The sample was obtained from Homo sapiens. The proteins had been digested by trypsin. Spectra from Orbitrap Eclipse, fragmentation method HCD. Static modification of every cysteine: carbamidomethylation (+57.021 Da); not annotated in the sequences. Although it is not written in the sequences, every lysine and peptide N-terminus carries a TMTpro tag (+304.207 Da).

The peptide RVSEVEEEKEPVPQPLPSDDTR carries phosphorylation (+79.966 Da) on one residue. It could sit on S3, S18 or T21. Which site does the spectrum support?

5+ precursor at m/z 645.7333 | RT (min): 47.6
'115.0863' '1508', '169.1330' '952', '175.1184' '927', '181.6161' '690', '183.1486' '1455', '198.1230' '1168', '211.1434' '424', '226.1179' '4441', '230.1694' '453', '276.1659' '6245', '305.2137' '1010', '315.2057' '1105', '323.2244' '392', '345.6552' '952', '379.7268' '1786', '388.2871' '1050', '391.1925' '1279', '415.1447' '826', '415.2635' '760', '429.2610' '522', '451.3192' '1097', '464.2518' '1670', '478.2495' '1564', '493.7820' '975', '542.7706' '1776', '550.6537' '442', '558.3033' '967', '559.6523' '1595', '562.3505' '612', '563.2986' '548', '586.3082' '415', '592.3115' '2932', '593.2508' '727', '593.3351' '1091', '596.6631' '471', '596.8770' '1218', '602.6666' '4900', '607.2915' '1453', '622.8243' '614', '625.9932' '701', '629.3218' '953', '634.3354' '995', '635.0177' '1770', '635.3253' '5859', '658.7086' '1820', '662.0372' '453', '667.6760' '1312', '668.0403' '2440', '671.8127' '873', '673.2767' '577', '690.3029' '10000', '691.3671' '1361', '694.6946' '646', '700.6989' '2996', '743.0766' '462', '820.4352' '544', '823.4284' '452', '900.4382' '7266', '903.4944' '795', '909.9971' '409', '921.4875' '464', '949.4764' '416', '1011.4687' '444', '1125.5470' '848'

Site assignment: S3 (RVS[Phospho]EVEEEKEPVPQPLPSDDTR). For b10+++ at 635.3253, y6 at 690.3029 and y8 at 900.4382, S3 gives a match and placement on S18 gives none. y2 at 276.1659, y6 at 690.3029 and y8 at 900.4382 can be matched with the modification on S3, but not with it on T21.

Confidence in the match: high, 99%
Ions assigned:
| m/z | ion |
|---|---|
| 690.3029 | y6 |
| 900.4382 | y8 |
| 276.1659 | y2 |
| 635.3253 | b10+++ |
| 226.1179 | internal PQ |
| 700.6989 | b12+++ |
| 592.3115 | b9+++ |
| 379.7268 | b4-H3PO4++ |
| 542.7706 | b6++ |
| 478.2495 | b5++ |
| 183.1486 | internal PL-CO |
| 607.2915 | b7++ |
| 667.6760 | b11+++ |
| 391.1925 | y3 |
| 198.1230 | internal PQ-CO |
| 315.2057 | b3-H3PO4++ |
| 305.2137 | cleaved tag |
| 493.7820 | b6-H3PO4++ |
| 558.3033 | b7-H3PO4++ |
| 345.6552 | y6++ |
| 175.1184 | y1 |
| 671.8127 | b8++ |
| 1125.5470 | y10 |
| 415.1447 | internal PSDD |
| 903.4944 | b10-H3PO4++ |
| 593.2508 | y5 |
| 622.8243 | b8-H3PO4++ |
| 562.3505 | internal EK |
| 673.2767 | y6-NH3 |
| 820.4352 | internal EEEK |
| 429.2610 | b5-H3PO4++ |
| 1011.4687 | y9-NH3 |
| 211.1434 | internal PL |